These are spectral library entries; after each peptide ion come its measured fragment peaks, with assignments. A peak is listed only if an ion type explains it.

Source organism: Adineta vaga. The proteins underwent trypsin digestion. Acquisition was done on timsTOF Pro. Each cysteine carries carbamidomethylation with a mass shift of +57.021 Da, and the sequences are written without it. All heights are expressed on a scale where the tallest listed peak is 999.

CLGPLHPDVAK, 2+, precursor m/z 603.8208
1060.517 ... 87 b10
1046.592 ... 46 y10
989.485 ... 67 b9
933.517 ... 766 y9
915.505 ... 45 y9-H2O
890.427 ... 143 b8
876.493 ... 439 y8
779.441 ... 84 y7
678.341 ... 81 b6
666.358 ... 584 y6
659.356 ... 93 int. PLHPDV
650.345 ... 155 a6
648.350 ... 165 y6-H2O
595.310 ... 144 precursor-NH3++
594.812 ... 64 precursor-H2O++
560.286 ... 42 int. PLHPD
529.300 ... 999 y5
467.263 ... 236 y9++
432.246 ... 60 y4
405.225 ... 203 int. GPLH
390.225 ... 36 y7++
383.191 ... 53 int. PDVA
348.204 ... 39 int. PLH
331.145 ... 160 b3
317.220 ... 90 y3
274.123 ... 149 b2
246.127 ... 312 a2
218.150 ... 41 y2
Confidence: 0.99

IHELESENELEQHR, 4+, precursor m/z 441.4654
925.447 ... 141 y7
811.396 ... 121 y6
709.355 ... 113 b6
691.342 ... 147 b6-H2O
682.363 ... 880 y5
622.317 ... 106 b5
569.283 ... 999 y4
551.264 ... 127 y4-H2O
509.238 ... 90 int. HELE
493.275 ... 325 b4
454.717 ... 103 y7-NH3++
397.203 ... 206 y6-H2O++
380.191 ... 654 b3
362.181 ... 162 b3-H2O
267.109 ... 131 int. HE
Confidence: 0.99

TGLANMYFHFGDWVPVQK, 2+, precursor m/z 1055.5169
1639.720 ... 43 b14
1212.602 ... 31 y10
1182.551 ... 63 b10
1075.558 ... 103 y9
1047.004 ... 221 precursor-NH3++
1046.525 ... 66 precursor-H2O++
1035.462 ... 82 b9
976.487 ... 84 y16++
919.935 ... 74 y15++
898.416 ... 79 b8
884.423 ... 40 y14++
871.461 ... 42 y7
827.403 ... 32 y13++
820.374 ... 97 b14++
756.440 ... 194 y6
588.282 ... 54 b6
571.253 ... 69 b6-NH3
570.361 ... 101 y5
471.293 ... 999 y4
439.233 ... 33 b5-H2O
325.190 ... 70 b4-H2O
Confidence: 0.99